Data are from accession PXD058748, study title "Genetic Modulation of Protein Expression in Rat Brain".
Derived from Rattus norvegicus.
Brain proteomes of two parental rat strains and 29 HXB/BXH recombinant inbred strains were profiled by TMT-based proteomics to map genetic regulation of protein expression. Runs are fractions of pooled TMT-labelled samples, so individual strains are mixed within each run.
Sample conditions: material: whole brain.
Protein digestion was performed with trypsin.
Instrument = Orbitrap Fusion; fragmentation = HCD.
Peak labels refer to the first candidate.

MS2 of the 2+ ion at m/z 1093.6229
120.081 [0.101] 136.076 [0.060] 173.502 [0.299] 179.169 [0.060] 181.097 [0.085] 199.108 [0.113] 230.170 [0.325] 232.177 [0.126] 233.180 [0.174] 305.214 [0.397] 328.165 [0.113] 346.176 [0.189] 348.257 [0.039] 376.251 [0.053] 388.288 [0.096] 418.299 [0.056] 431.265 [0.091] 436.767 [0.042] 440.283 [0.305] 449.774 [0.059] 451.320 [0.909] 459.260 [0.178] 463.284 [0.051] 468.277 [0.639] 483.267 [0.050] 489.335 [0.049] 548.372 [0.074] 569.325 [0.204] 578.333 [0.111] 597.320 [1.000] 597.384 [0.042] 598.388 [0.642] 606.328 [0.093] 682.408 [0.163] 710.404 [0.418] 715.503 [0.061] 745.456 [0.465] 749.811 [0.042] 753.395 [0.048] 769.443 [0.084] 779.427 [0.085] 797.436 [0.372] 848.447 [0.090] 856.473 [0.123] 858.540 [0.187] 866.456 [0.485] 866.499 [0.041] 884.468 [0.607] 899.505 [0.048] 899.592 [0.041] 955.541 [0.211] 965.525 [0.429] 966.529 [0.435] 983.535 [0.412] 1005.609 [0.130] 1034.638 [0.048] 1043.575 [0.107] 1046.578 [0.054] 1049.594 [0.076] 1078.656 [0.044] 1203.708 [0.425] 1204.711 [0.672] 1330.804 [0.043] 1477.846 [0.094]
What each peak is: 120.081 = imm F | 136.076 = imm Y | 181.097 = PT-H2O internal | 199.108 = PT internal | 305.214 = intact tag | 328.165 = PTF-H2O internal | 346.176 = PTF internal | 440.283 = a1 | 451.320 = y1 | 459.260 = PTFL internal | 468.277 = b1 | 569.325 = a2 | 597.320 = b2 | 598.388 = y2 | 606.328 = PTFLF internal | 682.408 = a3 | 710.404 = b3 | 745.456 = y3 | 753.395 = PTFLFF internal | 769.443 = a4 | 779.427 = b4-H2O | 797.436 = b4 | 856.473 = a5 | 858.540 = y4 | 866.456 = b5-H2O | 884.468 = b5 | 955.541 = a6 | 965.525 = b6-H2O | 966.529 = b6-H2O 13C | 983.535 = b6 | 1005.609 = y5 | 1203.708 = y7
Rank 1: [+304.2071]-YEISSVPTFLFFK[+304.2071] [99%]
Elemental formula: C95[13C]14H162N16[15N]4O26; Mass error: -0.4 ppm; Matched intensity: 76%; Bond coverage: 11 of 12; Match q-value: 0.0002; Protein match: Glutaredoxin-3 (Glrx3, Q9JLZ1); Protein's organism: Rattus norvegicus; Order not shown by the fragments: P7-T8